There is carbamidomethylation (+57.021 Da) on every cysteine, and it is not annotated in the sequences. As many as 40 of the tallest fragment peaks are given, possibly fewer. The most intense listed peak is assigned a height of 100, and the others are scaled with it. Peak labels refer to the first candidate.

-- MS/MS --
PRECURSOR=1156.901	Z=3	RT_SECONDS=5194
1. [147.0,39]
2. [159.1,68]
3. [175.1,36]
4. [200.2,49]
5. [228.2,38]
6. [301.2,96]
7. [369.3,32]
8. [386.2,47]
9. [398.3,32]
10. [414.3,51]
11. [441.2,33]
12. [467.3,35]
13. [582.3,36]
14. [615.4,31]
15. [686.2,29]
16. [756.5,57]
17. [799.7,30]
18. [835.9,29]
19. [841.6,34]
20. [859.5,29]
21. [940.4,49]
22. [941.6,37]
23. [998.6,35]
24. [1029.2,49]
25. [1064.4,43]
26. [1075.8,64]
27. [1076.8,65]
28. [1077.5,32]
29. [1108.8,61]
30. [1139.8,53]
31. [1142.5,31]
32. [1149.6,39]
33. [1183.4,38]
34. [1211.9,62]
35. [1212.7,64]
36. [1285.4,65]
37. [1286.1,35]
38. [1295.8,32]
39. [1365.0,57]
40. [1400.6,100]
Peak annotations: 175.1 (y1 +R), 756.5 (y7), 1029.2 (y21^2), 686.2 (y21^3), 1183.4 (y25^2), 1211.9 (y26^2 +G), 1285.4 (y27^2 +F), 301.2 (b3 +SVN), 414.3 (b4 +L), 859.5 (b19^2), 228.2 (y2-H2O), 467.3 (b5-H2O), 159.1 (a2)
Candidates, best first:
1. SVNLASVASAFGGGGHPHAAGYSATGSADDVVQALAR: 90%
Elemental formula: C148H230N46O51; Bonds covered: 9 of 36; Stretches of unproven order: S1-N3, A5-A10, G13-H16, P17-A19, A20-D30, V31-A36

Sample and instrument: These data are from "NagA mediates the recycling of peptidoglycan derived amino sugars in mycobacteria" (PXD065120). The sample was sourced from Mycolicibacterium smegmatis. Sample conditions: material: whole cells; medium: Middlebrook 7H9; time: mid-exponential phase (OD600 0.8); genotype: nagA deletion mutant. The protein sample was treated with trypsin for digestion. Measurements were performed with Orbitrap Fusion as the instrument. Low-resolution MS/MS; allow 0.5 m/z on fragment masses.